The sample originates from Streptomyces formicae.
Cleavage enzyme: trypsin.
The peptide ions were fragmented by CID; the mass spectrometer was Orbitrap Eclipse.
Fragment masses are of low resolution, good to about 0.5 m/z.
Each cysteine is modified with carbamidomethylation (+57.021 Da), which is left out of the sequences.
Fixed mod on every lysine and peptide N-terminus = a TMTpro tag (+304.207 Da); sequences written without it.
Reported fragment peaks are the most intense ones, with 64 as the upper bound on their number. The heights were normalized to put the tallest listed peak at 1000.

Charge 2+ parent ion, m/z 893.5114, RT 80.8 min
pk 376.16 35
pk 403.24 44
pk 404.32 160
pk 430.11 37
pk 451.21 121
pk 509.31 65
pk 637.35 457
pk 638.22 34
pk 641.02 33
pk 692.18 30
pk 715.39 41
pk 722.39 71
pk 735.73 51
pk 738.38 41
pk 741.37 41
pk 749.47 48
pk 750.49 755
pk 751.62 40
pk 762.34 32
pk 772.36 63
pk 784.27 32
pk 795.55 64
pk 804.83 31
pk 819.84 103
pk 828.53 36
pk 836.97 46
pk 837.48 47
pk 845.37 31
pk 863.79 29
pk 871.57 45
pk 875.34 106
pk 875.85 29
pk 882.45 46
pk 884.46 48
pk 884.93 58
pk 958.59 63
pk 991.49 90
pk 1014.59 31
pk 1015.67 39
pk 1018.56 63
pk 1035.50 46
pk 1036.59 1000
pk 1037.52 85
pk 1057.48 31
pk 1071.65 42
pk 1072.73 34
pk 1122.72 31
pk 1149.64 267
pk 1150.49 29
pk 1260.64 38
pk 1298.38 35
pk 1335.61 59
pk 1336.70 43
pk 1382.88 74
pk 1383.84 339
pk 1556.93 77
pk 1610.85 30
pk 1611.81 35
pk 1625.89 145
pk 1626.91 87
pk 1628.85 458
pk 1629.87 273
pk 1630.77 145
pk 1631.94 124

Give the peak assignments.
451.21 = y1 +K | 738.38 = y3 +TW | 795.55 = y4 +G | 882.45 = y5 +S | 1036.59 = y7 +PG | 509.31 = b2 +GF | 750.49 = b4 +QL | 991.49 = b7 +PGS | 1335.61 = b10 +GTW | 1018.56 = y7-H2O | 1260.64 = y9-NH3 | 722.39 = a4 | 637.35 = y2 or b3 | 1149.64 = y8 or b9 | 884.46 = parent-H2O^2+ | 751.62 = b4 13C | 1037.52 = y7 13C | 1336.70 = b10 13C

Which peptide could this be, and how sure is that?
GFQLPGSGTWK - 99%

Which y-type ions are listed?
y1, y3, y4, y5 and y7.

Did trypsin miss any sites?
Missed sites: 0.

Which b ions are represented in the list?
b2, b4, b7 and b10.

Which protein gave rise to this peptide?
Putative glutamate binding protein (KY5_6690, A0A291QJH0), residues 53 to 63.